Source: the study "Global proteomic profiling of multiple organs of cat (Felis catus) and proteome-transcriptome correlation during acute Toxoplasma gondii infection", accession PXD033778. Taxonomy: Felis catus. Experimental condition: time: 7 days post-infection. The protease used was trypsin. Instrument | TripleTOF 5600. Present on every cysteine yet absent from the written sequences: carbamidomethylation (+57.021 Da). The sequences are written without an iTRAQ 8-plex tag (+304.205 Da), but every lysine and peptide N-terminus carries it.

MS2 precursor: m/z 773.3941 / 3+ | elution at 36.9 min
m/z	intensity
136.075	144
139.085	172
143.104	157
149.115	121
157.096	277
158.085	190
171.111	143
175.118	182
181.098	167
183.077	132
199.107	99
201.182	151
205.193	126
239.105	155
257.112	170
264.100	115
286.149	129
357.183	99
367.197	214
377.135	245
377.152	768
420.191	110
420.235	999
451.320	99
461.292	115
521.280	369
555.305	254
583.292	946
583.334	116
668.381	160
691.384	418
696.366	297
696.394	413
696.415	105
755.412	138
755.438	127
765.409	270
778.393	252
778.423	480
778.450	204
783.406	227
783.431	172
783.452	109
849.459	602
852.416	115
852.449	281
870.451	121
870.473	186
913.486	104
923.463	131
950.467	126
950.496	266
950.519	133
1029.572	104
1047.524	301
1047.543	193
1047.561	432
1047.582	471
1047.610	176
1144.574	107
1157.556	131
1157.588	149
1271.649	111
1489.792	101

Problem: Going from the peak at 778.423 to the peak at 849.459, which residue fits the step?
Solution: Gap of 71.036 observed, consistent with residue mass 71.037 for alanine (A).

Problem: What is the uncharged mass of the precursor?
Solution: 2317.160 Da. Working: subtract the proton mass 1.00728 from the m/z, then multiply by 3.

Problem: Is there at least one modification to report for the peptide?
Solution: No modification to report.

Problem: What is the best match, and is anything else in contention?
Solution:
  DYLSSATDNPTASGLFAQR	confident, 99%

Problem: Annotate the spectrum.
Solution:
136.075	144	Y immonium
139.085	172	?
143.104	157	?
149.115	121	?
157.096	277	?
158.085	190	?
171.111	143	GL internal
175.118	182	y(1)
181.098	167	PT-H2O internal
183.077	132	?
199.107	99	PT internal
201.182	151	?
205.193	126	?
239.105	155	?
257.112	170	?
264.100	115	?
286.149	129	y(2)-NH3
357.183	99	y(3)-NH3
367.197	214	?
377.135	245	?
377.152	768	?
420.191	110	?
420.235	999	b(1)
451.320	99	?
461.292	115	?
521.280	369	y(4)
555.305	254	a(2)
583.292	946	b(2)
583.334	116	?
668.381	160	a(3)
691.384	418	y(6)
696.366	297	?
696.394	413	b(3)
696.415	105	?
755.412	138	?
755.438	127	?
765.409	270	b(4)-H2O
778.393	252	?
778.423	480	y(7)
778.450	204	?
783.406	227	?
783.431	172	b(4)
783.452	109	?
849.459	602	y(8)
852.416	115	?
852.449	281	b(5)-H2O
870.451	121	b(5)
870.473	186	?
913.486	104	?
923.463	131	b(6)-H2O
950.467	126	?
950.496	266	y(9)
950.519	133	?
1029.572	104	?
1047.524	301	?
1047.543	193	?
1047.561	432	y(10)
1047.582	471	?
1047.610	176	?
1144.574	107	y(11)-NH3
1157.556	131	b(8)
1157.588	149	?
1271.649	111	?
1489.792	101	?